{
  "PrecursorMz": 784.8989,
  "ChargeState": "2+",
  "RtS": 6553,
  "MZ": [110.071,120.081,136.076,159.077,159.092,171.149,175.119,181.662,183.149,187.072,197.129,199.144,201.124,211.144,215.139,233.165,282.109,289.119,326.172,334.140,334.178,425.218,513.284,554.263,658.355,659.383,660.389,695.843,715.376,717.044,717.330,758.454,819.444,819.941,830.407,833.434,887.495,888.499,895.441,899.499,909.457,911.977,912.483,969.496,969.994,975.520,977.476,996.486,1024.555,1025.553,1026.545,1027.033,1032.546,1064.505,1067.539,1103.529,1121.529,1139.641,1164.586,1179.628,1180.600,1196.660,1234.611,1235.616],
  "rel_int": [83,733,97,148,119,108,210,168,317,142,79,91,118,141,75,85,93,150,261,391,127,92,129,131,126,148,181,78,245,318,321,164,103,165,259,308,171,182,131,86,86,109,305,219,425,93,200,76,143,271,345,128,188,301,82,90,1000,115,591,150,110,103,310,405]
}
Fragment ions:
m/z 175.12: y1 +R
m/z 996.49: y7
m/z 1067.54: y8 +A
m/z 1164.59: y9 +P
m/z 1235.62: y10 +A
m/z 334.18: b3 +YGI
m/z 833.43: b8
m/z 120.08: imm F
m/z 136.08: imm Y
m/z 159.09: imm W
Peptide: YGIAPAYPWDFIR
Probability: 99%
Other candidates: none close
Modifications: none; Molecular formula: C78H105N17O18; Theoretical neutral mass: 1567.7823 Da; Precursor error: +0.6 ppm; Matched intensity: 21%; Bond coverage: 6 of 12; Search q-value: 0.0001; Protein: Phospholipase C C (plcC, P9WIB1); Species: Mycobacterium tuberculosis; Stretches of unproven order: Y1-I3, Y7-P8, W9-I12
Apparently also in the isolation window: DAFLGSFLYEYSR (2+, m/z 784.38): b2 187.07, b3 334.14, y3 425.22, y6 830.41, y7 977.48, y8 1064.51, y9 1121.53, y10 1234.61

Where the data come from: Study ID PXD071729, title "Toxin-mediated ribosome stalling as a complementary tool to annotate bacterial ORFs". Sampled organism(s): Mycobacterium tuberculosis H37Rv. Protein digestion was performed with trypsin. What were the spectra measured on? Orbitrap Eclipse.